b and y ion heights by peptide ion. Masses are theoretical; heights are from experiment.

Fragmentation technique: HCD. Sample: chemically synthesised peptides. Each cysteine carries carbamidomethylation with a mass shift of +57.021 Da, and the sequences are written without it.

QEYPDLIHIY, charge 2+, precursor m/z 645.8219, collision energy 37
182.0812 100 y1
258.1085 609 b2
295.1652 190 y2
421.1718 220 b3
432.2242 999 y3
435.7396 240 y7++
545.3082 110 y4
555.2849 30 b9++
658.3923 110 y5
746.3356 30 b6
773.4192 170 y6
859.4196 20 b7
870.4720 300 y7
1033.5353 80 y8

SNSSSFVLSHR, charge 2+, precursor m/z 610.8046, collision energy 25
175.1190 200 y1
202.0822 789 b2
289.1143 350 b3
312.1779 280 y2
376.1463 80 b4
379.7190 20 y6++
399.2099 859 y3
423.2350 60 y7++
463.1783 60 b5
466.7511 220 y8++
510.2671 999 y9++
512.2939 979 y4
567.2885 210 y10++
611.3624 839 y5
709.3151 130 b7
758.4308 739 y6
822.3992 80 b8
845.4628 779 y7
909.4312 30 b9
932.4948 719 y8
1019.5269 749 y9
1046.4901 90 b10

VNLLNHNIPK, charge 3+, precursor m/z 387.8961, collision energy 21
147.1128 30 y1
214.1186 230 b2
244.1656 300 y2
304.6794 30 y5++
327.2027 30 b3
357.2496 20 y3
361.7008 190 y6++
418.2429 300 y7++
471.2926 40 y4
474.7849 739 y8++
531.8063 999 y9++
608.3515 50 y5
722.3944 140 y6
835.4785 90 y7

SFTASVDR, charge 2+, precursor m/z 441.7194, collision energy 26
175.1190 100 y1
235.1077 250 b2
290.1459 50 y2
324.6692 20 y6++
336.1554 70 b3
476.2463 380 y4
547.2834 370 y5
648.3311 999 y6

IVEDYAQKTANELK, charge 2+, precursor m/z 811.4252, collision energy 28
147.1128 294 y1
213.1598 646 b2
260.1969 411 y2
342.2024 118 b3
389.2395 59 y3
457.2293 294 b4
503.2824 176 y4
574.3195 176 y5
583.3142 235 y10++
620.2926 118 b5
640.8277 353 y11++
675.3672 411 y6
681.8304 118 b12++
691.3297 176 b6
705.3490 999 y12++
754.8832 470 y13++
819.3883 118 b7
931.5208 353 y8
1002.5579 588 y9
1048.5310 59 b9
1119.5681 59 b10
1165.6212 294 y10
1280.6481 235 y11
1362.6536 235 b12
1409.6907 470 y12
1475.7377 59 b13

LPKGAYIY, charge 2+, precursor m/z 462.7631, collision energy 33
182.0812 689 y1
211.1441 40 b2
295.1652 60 y2
315.6841 10 b6++
339.2391 40 b3
396.2605 30 b4
406.2211 30 y7++
467.2976 80 b5
630.3610 999 b6
714.3821 30 y6
743.4450 270 b7
811.4349 110 y7

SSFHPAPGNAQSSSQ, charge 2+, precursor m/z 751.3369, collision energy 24
147.0764 769 y1
175.0713 40 b2
234.1084 879 y2
321.1405 400 y3
322.1397 30 b3
408.1725 689 y4
448.2065 30 b9++
459.1987 310 b4
483.7250 120 b10++
536.2311 240 y5
547.7543 270 b11++
556.2514 40 b5
591.2703 320 b12++
607.2682 140 y6
627.2885 909 b6
634.7864 130 b13++
664.3049 90 y13++
678.3024 270 b14++
721.3111 30 y7
724.3413 80 b7
778.3326 20 y8
781.3628 60 b8
875.3854 569 y9
895.4057 230 b9
966.4428 430 b10
1043.4752 180 y11
1094.5013 999 b11
1180.5342 30 y12
1181.5334 480 b12
1268.5654 430 b13
1327.6025 10 y13
1355.5974 350 b14